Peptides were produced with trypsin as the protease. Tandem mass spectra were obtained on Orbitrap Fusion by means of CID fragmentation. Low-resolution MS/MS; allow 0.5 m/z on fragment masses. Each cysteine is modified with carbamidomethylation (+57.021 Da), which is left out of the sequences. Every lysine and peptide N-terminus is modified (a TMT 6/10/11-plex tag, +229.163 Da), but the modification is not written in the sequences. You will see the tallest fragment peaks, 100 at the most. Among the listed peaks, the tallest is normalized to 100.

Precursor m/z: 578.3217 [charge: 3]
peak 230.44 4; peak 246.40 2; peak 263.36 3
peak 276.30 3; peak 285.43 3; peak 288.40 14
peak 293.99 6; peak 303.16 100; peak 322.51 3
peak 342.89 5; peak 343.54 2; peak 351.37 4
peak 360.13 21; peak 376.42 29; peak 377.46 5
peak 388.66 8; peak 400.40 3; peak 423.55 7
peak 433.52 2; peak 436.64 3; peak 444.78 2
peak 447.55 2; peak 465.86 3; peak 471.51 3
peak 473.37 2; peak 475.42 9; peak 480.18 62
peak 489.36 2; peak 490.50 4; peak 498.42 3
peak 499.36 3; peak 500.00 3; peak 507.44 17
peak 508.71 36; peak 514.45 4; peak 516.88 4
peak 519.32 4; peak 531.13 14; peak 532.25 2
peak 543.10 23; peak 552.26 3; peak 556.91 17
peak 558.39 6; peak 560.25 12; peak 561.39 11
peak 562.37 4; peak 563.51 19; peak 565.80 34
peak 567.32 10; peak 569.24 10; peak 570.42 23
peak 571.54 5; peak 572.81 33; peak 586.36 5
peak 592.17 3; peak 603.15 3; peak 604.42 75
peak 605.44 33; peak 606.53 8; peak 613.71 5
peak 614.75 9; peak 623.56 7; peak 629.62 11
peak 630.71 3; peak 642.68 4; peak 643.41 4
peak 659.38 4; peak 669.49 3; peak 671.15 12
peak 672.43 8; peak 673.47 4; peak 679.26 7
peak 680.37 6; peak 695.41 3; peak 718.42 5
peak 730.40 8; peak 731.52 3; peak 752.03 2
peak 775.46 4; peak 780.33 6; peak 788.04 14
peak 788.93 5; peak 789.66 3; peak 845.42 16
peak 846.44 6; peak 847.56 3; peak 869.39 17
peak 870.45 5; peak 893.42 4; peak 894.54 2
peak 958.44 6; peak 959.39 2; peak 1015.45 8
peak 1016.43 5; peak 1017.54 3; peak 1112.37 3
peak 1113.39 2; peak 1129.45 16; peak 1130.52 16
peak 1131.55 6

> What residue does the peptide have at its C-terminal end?
Lysine, written K.

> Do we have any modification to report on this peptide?
None.

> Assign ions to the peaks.
376.42 -> y1, 507.44 -> y2, 604.42 -> y3, 303.16 -> y3++, 718.42 -> y4, 360.13 -> y4++, 775.46 -> y5, 570.42 -> b3, 730.40 -> b4, 845.42 -> b5, 958.44 -> b6, 480.18 -> b6++, 1015.45 -> b7, 508.71 -> b7++, 1129.45 -> b8, 565.80 -> b8++, 572.81 -> precursor-H2O+++, 377.46 -> y1 isotope, 571.54 -> b3 isotope, 605.44 -> y3 isotope, 731.52 -> b4 isotope, 846.44 -> b5 isotope, 959.39 -> b6 isotope, 1016.43 -> b7 isotope

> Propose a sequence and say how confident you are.
#1 QLVCDLGNPMK 99%

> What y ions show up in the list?
y1, y2, y3, y4 and y5.

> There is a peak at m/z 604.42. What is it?
m/z 604.42 is y3: the last 3 residues (PMK), charge 1+.

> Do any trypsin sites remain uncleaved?
None present.

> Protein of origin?
Integrin alpha-5 (Itga5, P11688), residues 731 to 741.